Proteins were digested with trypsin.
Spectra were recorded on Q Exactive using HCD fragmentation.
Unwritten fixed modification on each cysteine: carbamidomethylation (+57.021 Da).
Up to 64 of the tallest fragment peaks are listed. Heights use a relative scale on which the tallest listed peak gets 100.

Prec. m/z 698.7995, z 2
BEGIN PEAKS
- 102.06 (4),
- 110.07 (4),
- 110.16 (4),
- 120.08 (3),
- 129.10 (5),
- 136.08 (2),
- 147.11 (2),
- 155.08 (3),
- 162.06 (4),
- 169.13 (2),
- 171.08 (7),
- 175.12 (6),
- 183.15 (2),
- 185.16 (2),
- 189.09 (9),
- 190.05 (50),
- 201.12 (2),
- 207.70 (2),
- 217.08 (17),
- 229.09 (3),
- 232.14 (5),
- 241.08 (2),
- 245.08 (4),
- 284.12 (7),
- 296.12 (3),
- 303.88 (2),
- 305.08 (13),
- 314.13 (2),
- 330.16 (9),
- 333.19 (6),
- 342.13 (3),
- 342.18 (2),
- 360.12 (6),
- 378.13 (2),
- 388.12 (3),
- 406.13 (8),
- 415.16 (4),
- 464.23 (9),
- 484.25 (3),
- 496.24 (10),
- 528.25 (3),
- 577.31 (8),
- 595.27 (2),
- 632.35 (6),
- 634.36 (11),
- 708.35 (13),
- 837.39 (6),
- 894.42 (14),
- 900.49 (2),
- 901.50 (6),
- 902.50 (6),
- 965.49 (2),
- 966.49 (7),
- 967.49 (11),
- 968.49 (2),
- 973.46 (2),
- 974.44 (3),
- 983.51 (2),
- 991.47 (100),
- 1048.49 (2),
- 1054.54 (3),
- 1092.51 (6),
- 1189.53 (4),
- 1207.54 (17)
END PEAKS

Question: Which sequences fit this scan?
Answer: (ac)-M(ox)DTPGEMLMTGR, 99%

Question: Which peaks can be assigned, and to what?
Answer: 102.06: imm E | 155.08: int(PG) | 162.06: a(1) | 175.12: y(1) | 189.09: int(DT-CO) | 190.05: b(1) | 217.08: int(DT) | 232.14: y(2) | 241.08: b(2)-CH4SO | 284.12: int(PGE) | 296.12: int(DTP-H2O) | 305.08: b(2) | 314.13: int(DTP) | 333.19: y(3) | 342.13: b(3)-CH4SO | 378.13: a(3) | 388.12: b(3)-H2O | 406.13: b(3) | 415.16: int(PGEM) | 464.23: y(4) | 496.24: y(9)++ | 528.25: int(PGEML) | 577.31: y(5) | 595.27: y(11)-H2O++ | 708.35: y(6) | 837.39: y(7) | 894.42: y(8) | 973.46: y(9)-H2O | 974.44: y(9)-NH3 | 991.47: y(9) | 1092.51: y(10) | 1189.53: y(11)-H2O | 1207.54: y(11)

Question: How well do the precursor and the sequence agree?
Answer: Calculation gives m/z 698.7989, hence an error of +0.9 ppm.

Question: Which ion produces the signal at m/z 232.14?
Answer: m/z 232.14: y(2), the last 2 residues (GR), charge 1+.